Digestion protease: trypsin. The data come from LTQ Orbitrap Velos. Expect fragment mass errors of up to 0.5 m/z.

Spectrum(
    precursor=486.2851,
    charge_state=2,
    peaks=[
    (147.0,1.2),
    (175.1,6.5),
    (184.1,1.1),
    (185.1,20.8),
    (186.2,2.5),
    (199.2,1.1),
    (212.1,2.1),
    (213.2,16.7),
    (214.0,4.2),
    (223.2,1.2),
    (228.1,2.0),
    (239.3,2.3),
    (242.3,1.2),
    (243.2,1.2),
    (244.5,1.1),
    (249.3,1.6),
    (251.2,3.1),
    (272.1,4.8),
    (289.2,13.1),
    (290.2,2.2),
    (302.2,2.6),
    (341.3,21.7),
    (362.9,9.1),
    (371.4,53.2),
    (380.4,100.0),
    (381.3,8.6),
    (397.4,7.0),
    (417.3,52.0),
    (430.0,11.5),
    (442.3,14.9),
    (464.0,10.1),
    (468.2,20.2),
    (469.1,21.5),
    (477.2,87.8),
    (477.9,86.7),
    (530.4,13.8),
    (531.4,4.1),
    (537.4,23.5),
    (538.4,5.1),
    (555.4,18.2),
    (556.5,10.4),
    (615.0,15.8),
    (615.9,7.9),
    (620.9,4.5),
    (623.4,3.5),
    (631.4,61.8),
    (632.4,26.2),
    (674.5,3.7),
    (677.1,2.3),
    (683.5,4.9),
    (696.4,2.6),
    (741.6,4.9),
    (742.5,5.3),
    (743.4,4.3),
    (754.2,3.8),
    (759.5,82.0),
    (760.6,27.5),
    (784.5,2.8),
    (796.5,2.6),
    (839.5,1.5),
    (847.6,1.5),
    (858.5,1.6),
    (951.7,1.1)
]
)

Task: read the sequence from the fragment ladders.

Neutral mass 970.556 Da (precursor m/z 486.2851, 2+).

With water plus a proton (19.018) as the starting point, the y ladder from the C-terminus reads:
y1 175.1: +156.1 = R
y2 289.2: +114.1 = N
y3 417.3: +128.1 = K/Q
y4 530.4: +113.1 = L/I
y5 631.4: +101.0 = T
y6 759.5: +128.1 = K/Q
Spacing between the final y ion and MH+: 212.1 = a gap that fits D + P, or L/I + V (order open)

For the b series, read from the N-terminus and start from a proton (1.007):
b2 213.2: +212.2 = a gap that fits D + P, or L/I + V (order open)
b3 341.3: +128.1 = K/Q
b4 442.3: +101.0 = T
b5 555.4: +113.1 = L/I
b6 683.5: +128.1 = K/Q
From the last b ion to the whole peptide (MH+, less water): 270.1 = a gap that fits N + R (order open)

Partial sequence: <gap 212.2>(K/Q)TL(K/Q)NR. L = Leu or Ile.

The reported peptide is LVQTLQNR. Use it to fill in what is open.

212.2 = LV (calculated 212.152)
The whole peptide comes to 970.556 Da, against 970.556 measured.

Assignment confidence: 0.99
Fragment matches: 175.1 [y1], 289.2 [y2], 417.3 [y3], 530.4 [y4], 631.4 [y5], 759.5 [y6], 380.4 [y6^2], 430.0 [y7^2], 213.2 [b2], 341.3 [b3], 442.3 [b4], 555.4 [b5], 683.5 [b6], 272.1 [y2-17], 741.6 [y6-18], 742.5 [y6-17], 371.4 [y6-18^2], 537.4 [b5-18], 185.1 [a2], 477.2 [prec-18^2], 531.4 [y4+i], 632.4 [y5+i], 760.6 [y6+i]